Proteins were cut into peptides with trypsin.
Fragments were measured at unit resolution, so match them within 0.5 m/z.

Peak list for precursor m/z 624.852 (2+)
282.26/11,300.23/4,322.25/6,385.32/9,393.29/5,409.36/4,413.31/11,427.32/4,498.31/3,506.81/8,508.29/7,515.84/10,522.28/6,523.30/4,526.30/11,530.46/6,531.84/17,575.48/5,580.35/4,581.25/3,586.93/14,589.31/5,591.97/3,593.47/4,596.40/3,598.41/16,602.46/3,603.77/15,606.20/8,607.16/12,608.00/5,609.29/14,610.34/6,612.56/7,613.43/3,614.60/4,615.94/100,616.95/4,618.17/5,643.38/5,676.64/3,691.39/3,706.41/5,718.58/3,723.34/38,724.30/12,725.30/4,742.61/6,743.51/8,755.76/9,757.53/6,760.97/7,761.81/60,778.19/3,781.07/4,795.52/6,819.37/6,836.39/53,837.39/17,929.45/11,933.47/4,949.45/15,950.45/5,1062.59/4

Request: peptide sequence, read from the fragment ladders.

For precursor m/z 624.852 and charge 2+: neutral mass 1247.689 Da.

y ions: C-terminus first, starting mass water plus a proton (19.018):
y2 322.25: +303.23 = a gap that fits F + R, or M(+15.99) + R (order open)
y3 393.29: +71.04 = A
y4 522.28: +128.99 = E
y5 609.29: +87.01 = S
y6 723.34: +114.05 = N
y7 836.39: +113.05 = L/I
y8 949.45: +113.06 = L/I
y9 1062.59: +113.14 = L/I
Gap between the last y ion and the whole peptide (MH+): 186.11 = a gap that fits W, or A + D, or E + G, or S + V (order open)

b ladder as read from the N-terminus, with a proton (1.007) as the base:
b? 300.23: +299.22 = a gap that fits L/I + W (order open)
b? 413.31: +113.08 = L/I
b? 526.30: +112.99 = L/I

The steps fix <gap 186.11>LLLNSEA<gap 303.23>, where a mass stands for residues that they leave open. Each L may be isoleucine.

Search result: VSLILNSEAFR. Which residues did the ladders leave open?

Gap 186.11 -> VS (186.100)
Gap 303.23 -> FR (303.170)
Whole peptide: calculated 1247.687 Da, measured 1247.689.

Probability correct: 99%
Fragment matches:
ion	m/z
b3-H2O	282.26
b3	300.23
y2	322.25
a4	385.32
y3	393.29
b4	413.31
a5	498.31
b5-H2O	508.29
y4	522.28
b5	526.30
y9++	531.84
y5	609.29
y5 iso1	610.34
parent-H2O++	615.94
y6	723.34
y6 iso1	724.30
y7-NH3	819.37
y7	836.39
y7 iso1	837.39
y8	949.45
y8 iso1	950.45
y9	1062.59